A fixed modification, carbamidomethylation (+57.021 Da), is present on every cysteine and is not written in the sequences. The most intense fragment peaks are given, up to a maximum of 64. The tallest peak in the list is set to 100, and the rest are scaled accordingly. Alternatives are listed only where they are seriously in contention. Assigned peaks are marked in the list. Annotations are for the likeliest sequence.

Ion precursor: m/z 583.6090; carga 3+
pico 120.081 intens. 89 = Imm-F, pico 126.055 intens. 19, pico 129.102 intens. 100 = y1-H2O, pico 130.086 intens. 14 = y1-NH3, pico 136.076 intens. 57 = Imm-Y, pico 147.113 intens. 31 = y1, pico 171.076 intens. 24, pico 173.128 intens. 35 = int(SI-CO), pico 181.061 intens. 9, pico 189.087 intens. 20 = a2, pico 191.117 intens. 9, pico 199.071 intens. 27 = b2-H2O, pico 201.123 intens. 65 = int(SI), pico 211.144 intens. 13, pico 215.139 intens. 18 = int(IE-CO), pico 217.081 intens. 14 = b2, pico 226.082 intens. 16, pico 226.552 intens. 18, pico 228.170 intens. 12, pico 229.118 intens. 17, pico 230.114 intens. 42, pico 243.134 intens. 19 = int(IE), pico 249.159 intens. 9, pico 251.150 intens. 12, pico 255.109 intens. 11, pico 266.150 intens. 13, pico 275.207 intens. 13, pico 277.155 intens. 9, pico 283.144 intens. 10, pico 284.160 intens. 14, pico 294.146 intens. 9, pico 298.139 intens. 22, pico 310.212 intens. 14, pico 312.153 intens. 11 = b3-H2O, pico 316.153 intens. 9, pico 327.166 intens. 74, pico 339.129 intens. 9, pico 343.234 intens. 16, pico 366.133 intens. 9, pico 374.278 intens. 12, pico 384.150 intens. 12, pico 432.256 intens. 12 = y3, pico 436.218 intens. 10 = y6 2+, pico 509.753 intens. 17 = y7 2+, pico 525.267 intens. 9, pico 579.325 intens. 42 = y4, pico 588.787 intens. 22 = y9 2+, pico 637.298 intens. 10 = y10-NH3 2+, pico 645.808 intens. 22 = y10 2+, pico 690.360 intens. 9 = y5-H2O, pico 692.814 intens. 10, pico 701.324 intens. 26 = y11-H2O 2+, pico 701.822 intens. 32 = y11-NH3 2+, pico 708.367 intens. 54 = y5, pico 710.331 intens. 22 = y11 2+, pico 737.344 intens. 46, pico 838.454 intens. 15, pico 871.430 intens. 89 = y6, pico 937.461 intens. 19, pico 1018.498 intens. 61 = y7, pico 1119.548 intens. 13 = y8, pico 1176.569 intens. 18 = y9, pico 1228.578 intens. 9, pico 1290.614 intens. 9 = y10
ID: ESIENGTFYEFREK
Chance of being right: 0.99
Close rivals: none
Monoisotopic mass: 1747.8053 Da | Error: -0.1 ppm | Matched intensity: 63% | Cleavages seen: 11 of 13 | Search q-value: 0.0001 | From protein: Queuine tRNA-ribosyltransferase (tgt, H9UDC0) | Position in protein: 349-362 | Taxon: Fervidobacterium pennivorans | Neutral mass: 1747.805 Da | Order not fixed by the main ion series: E1-S2, R12-E13

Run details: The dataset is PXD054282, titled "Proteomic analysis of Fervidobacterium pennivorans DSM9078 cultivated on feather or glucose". Taxon: Fervidobacterium pennivorans DSM 9078. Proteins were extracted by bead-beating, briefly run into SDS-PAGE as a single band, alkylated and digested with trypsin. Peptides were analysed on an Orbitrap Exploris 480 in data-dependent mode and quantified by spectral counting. Digested with trypsin. Instrument: Orbitrap Exploris 480.